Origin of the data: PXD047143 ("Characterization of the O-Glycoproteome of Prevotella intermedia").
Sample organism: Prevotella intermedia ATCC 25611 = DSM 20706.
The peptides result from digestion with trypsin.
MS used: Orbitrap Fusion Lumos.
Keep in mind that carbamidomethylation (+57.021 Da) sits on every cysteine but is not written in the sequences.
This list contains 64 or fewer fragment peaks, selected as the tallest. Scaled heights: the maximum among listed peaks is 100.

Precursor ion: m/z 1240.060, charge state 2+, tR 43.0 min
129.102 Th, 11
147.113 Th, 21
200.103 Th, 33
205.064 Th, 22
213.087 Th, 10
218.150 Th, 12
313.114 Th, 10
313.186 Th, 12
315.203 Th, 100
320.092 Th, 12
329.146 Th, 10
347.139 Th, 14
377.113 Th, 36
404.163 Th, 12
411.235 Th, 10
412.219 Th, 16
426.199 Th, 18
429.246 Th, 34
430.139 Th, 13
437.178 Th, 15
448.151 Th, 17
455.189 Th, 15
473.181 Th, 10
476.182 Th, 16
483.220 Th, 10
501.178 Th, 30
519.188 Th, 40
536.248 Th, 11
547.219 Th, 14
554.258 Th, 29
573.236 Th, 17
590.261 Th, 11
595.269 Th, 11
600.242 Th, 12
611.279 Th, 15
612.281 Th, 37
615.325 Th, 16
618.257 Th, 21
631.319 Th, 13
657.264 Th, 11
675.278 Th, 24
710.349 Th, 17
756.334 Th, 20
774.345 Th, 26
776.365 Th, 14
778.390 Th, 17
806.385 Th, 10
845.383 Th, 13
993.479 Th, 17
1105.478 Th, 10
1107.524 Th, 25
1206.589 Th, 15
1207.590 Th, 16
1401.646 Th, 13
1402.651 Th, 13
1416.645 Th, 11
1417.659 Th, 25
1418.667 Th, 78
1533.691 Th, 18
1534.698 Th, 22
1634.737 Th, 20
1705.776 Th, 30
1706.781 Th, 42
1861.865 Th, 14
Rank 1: AAGM(ox)GDVGVATDPDVNSQFW(ox)NPAK
Confidence: 0.75
Other contenders: something else (prob. 0.25)
Measured neutral mass: 2478.105 Da
Peaks accounted for:
y1 147.11
y2 218.15
y3 315.20
y4 429.25
y5 631.32
y6 778.39
y8 993.48
y9 1107.52
y10 1206.59
y12 1418.67
y13 1533.69
y14 1634.74
y15 1705.78
y17 1861.87
b3 200.10
b4 347.14
b5 404.16
b6 519.19
b7 618.26
b8 675.28
b9 774.35
b10 845.38
y1-H2O 129.10
y4-H2O 411.24
y4-NH3 412.22
y12-NH3 1401.65
b6-CH4SO 455.19
b6-H2O 501.18
b7-CH4SO 554.26
b7-H2O 600.24
b8-CH4SO 611.28
b8-H2O 657.26
b9-CH4SO 710.35
b9-H2O 756.33
a7 590.26
int(GM(ox)) 205.06
int(DP) 213.09
int(M(ox)GD) 320.09
int(DVN) 329.15
int(GM(ox)GD) 377.11
int(PDVN) 426.20
y10 13C 1207.59
y12-NH3 13C 1402.65
y13 13C 1534.70
y15 13C 1706.78